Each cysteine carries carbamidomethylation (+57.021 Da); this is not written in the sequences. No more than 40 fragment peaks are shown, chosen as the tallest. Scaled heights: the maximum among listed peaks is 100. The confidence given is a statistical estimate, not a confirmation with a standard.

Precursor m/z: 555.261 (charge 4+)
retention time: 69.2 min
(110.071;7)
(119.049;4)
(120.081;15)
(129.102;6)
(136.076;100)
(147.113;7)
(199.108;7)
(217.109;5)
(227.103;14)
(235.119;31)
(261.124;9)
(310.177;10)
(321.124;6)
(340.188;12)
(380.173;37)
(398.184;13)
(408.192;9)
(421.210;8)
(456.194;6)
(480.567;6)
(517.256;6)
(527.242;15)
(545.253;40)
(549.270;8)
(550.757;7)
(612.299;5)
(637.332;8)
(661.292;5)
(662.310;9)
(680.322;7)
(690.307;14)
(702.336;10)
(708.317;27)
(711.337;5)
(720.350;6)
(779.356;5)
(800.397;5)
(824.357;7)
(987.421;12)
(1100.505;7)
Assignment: no confident match

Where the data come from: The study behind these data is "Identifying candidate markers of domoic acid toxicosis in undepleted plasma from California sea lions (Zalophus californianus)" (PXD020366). The sample under study is from Zalophus californianus. Sample details: material: plasma, undepleted. Digestion enzyme: trypsin. MS instrument: Orbitrap Fusion Lumos.